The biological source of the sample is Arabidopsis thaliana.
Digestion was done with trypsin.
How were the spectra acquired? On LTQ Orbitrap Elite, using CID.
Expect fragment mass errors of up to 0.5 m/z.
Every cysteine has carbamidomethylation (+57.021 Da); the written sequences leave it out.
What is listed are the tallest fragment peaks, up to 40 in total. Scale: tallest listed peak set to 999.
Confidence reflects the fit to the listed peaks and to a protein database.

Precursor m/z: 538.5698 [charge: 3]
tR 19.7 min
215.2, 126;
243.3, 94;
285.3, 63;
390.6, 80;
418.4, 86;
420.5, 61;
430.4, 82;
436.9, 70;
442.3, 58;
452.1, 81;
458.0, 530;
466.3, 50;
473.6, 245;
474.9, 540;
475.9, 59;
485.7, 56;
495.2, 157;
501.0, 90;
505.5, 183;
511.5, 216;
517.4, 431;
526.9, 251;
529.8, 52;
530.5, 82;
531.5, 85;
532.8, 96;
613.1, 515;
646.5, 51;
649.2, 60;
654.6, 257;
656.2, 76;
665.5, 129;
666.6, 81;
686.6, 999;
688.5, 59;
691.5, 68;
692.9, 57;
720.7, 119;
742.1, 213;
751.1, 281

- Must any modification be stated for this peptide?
  Yes. Present: oxidation on M3 and oxidation on M4.

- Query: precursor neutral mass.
  The m/z less the proton mass (1.00728), all multiplied by 3, is 1612.688 Da.

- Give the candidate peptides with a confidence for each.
  LEM[Oxidation]M[Oxidation]EPCSSVKDR (secure)

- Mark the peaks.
  a2 215.2, b2 243.3, y3 418.4, y11^3 458.0, y8^2 474.9, y4 517.4, y9-H2O^2 530.5, precursor-H2O^3 532.8, y10^2 613.1, y11^2 686.6, y6 691.5, b12^2 720.7, y12-H2O^2 742.1, y12^2 751.1

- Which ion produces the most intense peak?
  m/z 686.6 corresponds to y11^2, i.e. the last 11 residues (MMEPCSSVKDR), charge 2+.

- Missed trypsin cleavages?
  1, namely after K11.

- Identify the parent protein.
  Cysteine synthase 1 (OASA1, P47998), residues 36 to 48 (not unique: other genes encoding it, 9).